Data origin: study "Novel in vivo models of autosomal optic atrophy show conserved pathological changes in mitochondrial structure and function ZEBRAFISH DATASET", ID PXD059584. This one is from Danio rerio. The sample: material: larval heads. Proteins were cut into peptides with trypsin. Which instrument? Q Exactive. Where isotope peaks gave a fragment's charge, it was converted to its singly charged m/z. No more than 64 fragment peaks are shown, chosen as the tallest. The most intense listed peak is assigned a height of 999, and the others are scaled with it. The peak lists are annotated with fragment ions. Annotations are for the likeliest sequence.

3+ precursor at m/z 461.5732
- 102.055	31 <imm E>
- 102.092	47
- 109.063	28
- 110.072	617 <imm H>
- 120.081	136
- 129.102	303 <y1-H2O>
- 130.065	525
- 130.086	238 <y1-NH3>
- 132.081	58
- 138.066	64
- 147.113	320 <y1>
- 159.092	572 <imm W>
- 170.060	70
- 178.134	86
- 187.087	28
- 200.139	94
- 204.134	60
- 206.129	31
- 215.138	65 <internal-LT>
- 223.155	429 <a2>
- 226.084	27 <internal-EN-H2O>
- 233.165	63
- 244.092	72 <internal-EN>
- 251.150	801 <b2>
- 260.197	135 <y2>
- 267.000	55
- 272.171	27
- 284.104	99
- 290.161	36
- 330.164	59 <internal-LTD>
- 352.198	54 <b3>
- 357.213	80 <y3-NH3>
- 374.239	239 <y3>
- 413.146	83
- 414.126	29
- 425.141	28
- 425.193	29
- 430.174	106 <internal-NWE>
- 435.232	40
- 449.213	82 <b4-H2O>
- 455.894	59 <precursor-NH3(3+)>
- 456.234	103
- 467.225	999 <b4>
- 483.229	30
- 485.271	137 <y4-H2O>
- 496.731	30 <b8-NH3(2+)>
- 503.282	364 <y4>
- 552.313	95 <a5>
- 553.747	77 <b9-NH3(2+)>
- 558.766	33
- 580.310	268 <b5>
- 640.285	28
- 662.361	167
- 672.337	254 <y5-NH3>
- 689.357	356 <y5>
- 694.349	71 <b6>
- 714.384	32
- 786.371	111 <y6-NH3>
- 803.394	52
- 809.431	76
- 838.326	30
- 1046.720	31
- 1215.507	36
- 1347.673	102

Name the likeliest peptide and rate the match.
HLTDLNWENLK (prob. 99%)

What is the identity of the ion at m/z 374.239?
The signal at m/z 374.239 corresponds to y3, namely the last 3 residues (NLK), charge 1+.

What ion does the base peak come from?
Ion: b4. m/z: 467.225. Corresponds to the first 4 residues (HLTD), charge 1+.